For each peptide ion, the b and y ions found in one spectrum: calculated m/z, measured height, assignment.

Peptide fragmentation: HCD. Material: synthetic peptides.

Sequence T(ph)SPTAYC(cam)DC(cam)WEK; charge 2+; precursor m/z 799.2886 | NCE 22
147.113	5	y1
276.155	4	y2
462.235	4	y3
622.265	4	y4
665.266	100	y10++
708.782	16	y11++
737.292	6	y5
897.323	16	y6
1060.386	33	y7
1131.423	9	y8
1232.471	15	y9
1329.524	11	y10
1416.556	6	y11

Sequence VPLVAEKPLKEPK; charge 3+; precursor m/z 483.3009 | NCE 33
147.113	11	y1
197.128	19	b2
244.166	82	y2
310.213	27	b3
356.224	24	y6++
373.208	5	y3
409.281	2	b4
420.271	12	y7++
480.318	1	b5
484.792	6	y8++
501.303	7	y4
520.311	45	y9++
569.845	100	y10++
602.869	2	b11++
609.361	1	b6
614.387	6	y5
626.387	66	y11++
674.914	54	y12++
711.440	53	y6
839.535	9	y7
968.578	9	y8
1039.615	16	y9
1138.683	7	y10

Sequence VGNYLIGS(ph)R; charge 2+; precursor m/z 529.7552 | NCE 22
157.097	15	b2
271.140	45	b3
342.117	12	y2
399.139	59	y3
434.203	39	b4
451.710	26	y7++
480.221	9	y8++
512.223	88	y4
547.287	52	b5
625.307	100	y5
660.372	30	b6
788.370	41	y6
902.413	29	y7
959.435	54	y8

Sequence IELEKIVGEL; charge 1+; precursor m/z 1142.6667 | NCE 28
243.134	15	b2
356.218	9	b3
485.261	27	b4
613.356	25	b5
658.413	14	y6
726.440	100	b6
787.456	7	y7
825.508	81	b7
882.529	16	b8
900.540	7	y8
1011.572	41	b9

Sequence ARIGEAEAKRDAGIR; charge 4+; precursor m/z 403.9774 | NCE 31
175.119	17	y1
228.146	13	b2
264.150	4	b5++
288.203	2	y2
296.179	23	y8+++
299.669	2	b6++
339.193	2	y9+++
341.230	4	b3
344.198	9	y6++
345.224	6	y3
362.872	18	y10+++
398.251	29	b4
399.883	7	b11+++
408.246	30	y7++
416.262	22	y4
443.764	100	y8++
462.588	1	y13+++
508.286	66	y9++
514.622	3	y14+++
527.294	58	b5
531.289	5	y5
543.804	39	y10++
598.331	21	b6
599.320	9	b11++
608.326	3	y11++
636.836	6	y12++
727.373	7	b7

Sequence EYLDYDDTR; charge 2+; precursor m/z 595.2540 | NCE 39
175.119	19	y1
276.167	100	y2
293.113	10	b2
391.194	20	y3
506.221	12	y4
669.284	36	y5
784.311	34	y6
897.395	20	y7
1060.458	1	y8

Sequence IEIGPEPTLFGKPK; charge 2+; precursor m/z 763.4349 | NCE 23
243.134	30	b2
244.166	13	y2
356.218	6	b3
413.239	8	b4
429.282	4	y4
557.319	12	y10++
576.350	3	y5
585.830	38	y11++
639.335	6	b6
642.372	100	y12++
706.893	12	y13++
887.535	15	y8
950.519	2	b9
1097.588	3	b10
1113.630	21	y10
1170.652	24	y11
1282.704	6	b12
1283.736	12	y12

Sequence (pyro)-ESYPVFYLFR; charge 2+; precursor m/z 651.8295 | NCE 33
175.119	12	y1
322.187	14	y2
362.135	1	b3
435.271	24	y3
459.187	13	b4
471.266	12	y7++
558.256	11	b5
598.335	40	y4
705.324	2	b6
745.403	100	y5
844.472	27	y6
941.524	36	y7

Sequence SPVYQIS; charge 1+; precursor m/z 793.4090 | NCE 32
106.050	5	y1
185.092	33	b2
219.134	4	y2
284.160	100	b3
347.193	5	y3
447.224	54	b4
510.256	4	y4
575.282	78	b5
688.366	21	b6
706.377	3	y6

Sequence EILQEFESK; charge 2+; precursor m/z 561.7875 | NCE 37
147.113	19	y1
234.145	100	y2
243.134	41	b2
255.632	1	y4++
356.218	2	b3
363.187	28	y3
510.256	49	y4
639.298	44	y5
767.357	24	y6
880.441	29	y7